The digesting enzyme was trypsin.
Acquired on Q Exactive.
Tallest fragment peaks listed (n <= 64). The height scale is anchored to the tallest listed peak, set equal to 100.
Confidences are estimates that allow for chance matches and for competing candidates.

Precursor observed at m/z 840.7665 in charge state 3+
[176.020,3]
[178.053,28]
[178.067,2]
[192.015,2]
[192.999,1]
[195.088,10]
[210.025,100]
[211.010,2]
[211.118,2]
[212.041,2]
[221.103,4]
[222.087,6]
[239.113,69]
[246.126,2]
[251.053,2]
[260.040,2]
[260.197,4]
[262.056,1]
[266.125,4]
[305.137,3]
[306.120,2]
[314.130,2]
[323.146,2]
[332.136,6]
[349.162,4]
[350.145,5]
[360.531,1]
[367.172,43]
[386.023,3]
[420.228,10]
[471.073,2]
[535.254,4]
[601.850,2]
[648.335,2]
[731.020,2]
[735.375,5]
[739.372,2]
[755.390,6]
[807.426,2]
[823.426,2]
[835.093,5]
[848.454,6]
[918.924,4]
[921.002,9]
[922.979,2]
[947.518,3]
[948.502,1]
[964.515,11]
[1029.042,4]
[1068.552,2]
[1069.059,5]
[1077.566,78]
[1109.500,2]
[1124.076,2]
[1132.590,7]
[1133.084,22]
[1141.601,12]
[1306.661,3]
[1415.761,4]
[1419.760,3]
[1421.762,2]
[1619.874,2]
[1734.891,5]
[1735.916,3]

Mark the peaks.
1077.566 = y20++, 239.113 = b2, 367.172 = b3, 1133.084 = y21-NH3++, 1141.601 = y21++, 964.515 = y18++, 420.228 = y3, 921.002 = y17++, 1132.590 = y21-H2O++, 332.136 = b6-NH3++, 848.454 = y7, 735.375 = y6, 1069.059 = y20-NH3++, 350.145 = b3-NH3, 835.093 = precursor-NH3+++, 535.254 = y4, 349.162 = b3-H2O, 1029.042 = y19++, 1415.761 = y13, 266.125 = internal HQ, 260.197 = y2, 221.103 = b2-H2O, 947.518 = y8, 211.118 = a2, 1068.552 = y20-H2O++, 648.335 = y5

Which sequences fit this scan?
THQPESPTARPGNTVVLSIDC(+57.02)LK
Estimated probability: 99%

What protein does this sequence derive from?
Uncharacterized protein AT4g12070 (F16J13.140, Q9SZ72), residues 4 to 26; number of other genes with the same peptide: 4.

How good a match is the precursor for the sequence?
Referenced to the computed m/z of 840.7674, the error is -1.0 ppm.

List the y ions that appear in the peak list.
y2, y3, y4, y5, y6, y7, y8, y13, y17, y18, y19, y20 and y21.

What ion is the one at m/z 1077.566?
Ion: y20++. m/z: 1077.566. Corresponds to the last 20 residues (PESPTARPGNTVVLSIDCLK), charge 2+.